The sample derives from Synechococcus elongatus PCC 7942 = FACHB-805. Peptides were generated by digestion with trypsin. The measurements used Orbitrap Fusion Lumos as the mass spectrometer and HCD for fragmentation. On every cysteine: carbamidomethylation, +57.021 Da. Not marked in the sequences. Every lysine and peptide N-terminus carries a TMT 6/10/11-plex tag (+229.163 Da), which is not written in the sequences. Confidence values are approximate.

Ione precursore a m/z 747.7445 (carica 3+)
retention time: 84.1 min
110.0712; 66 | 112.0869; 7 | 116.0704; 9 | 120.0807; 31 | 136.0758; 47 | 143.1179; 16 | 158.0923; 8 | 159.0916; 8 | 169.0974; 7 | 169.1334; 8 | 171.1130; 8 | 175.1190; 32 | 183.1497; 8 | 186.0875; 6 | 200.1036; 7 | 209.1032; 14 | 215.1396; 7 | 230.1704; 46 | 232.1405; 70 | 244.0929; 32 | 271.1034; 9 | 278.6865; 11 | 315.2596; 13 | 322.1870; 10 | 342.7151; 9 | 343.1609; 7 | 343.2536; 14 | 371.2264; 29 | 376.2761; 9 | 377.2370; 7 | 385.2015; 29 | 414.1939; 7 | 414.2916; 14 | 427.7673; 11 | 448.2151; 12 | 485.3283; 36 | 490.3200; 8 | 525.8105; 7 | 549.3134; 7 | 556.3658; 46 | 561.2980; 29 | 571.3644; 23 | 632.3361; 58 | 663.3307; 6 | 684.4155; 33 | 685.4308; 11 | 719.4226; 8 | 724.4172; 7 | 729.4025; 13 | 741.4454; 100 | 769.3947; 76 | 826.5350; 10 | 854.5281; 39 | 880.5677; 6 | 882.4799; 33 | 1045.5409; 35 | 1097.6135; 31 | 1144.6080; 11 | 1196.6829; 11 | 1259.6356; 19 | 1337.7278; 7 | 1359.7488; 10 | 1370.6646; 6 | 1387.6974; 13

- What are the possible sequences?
  LAAAQGIQDVYIHAITDGR
Conf.: 0.99

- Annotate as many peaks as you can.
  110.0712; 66 Imm-H | 112.0869; 7 Imm-R-NH3 | 116.0704; 9 unknown | 120.0807; 31 unknown | 136.0758; 47 Imm-Y | 143.1179; 16 int. GI-CO | 158.0923; 8 y1-NH3 | 159.0916; 8 unknown | 169.0974; 7 unknown | 169.1334; 8 unknown | 171.1130; 8 int. GI | 175.1190; 32 y1 | 183.1497; 8 unknown | 186.0875; 6 int. QG | 200.1036; 7 int. AQ | 209.1032; 14 int. HA | 215.1396; 7 int. IT | 230.1704; 46 intact tag | 232.1405; 70 y2 | 244.0929; 32 int. QD | 271.1034; 9 unknown | 278.6865; 11 unknown | 315.2596; 13 a1 | 322.1870; 10 int. IHA | 342.7151; 9 unknown | 343.1609; 7 int. QDV | 343.2536; 14 b1 | 371.2264; 29 unknown | 376.2761; 9 unknown | 377.2370; 7 unknown | 385.2015; 29 y7++ | 414.1939; 7 int. GIQD | 414.2916; 14 b2 | 427.7673; 11 unknown | 448.2151; 12 y4 | 485.3283; 36 b3 | 490.3200; 8 unknown | 525.8105; 7 unknown | 549.3134; 7 unknown | 556.3658; 46 b4 | 561.2980; 29 y5 | 571.3644; 23 unknown | 632.3361; 58 y6 | 663.3307; 6 unknown | 684.4155; 33 unknown | 685.4308; 11 unknown | 719.4226; 8 unknown | 724.4172; 7 b6-NH3 | 729.4025; 13 unknown | 741.4454; 100 b6 | 769.3947; 76 y7 | 826.5350; 10 a7 | 854.5281; 39 b7 | 880.5677; 6 unknown | 882.4799; 33 y8 | 1045.5409; 35 y9 | 1097.6135; 31 b9 | 1144.6080; 11 y10 | 1196.6829; 11 b10 | 1259.6356; 19 y11 | 1337.7278; 7 unknown | 1359.7488; 10 b11 | 1370.6646; 6 y12-NH3 | 1387.6974; 13 y12

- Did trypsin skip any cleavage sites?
  None present.

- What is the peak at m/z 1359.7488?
  m/z: 1359.7488 | Ion: b11 | Description: the first 11 residues (LAAAQGIQDVY), charge 1+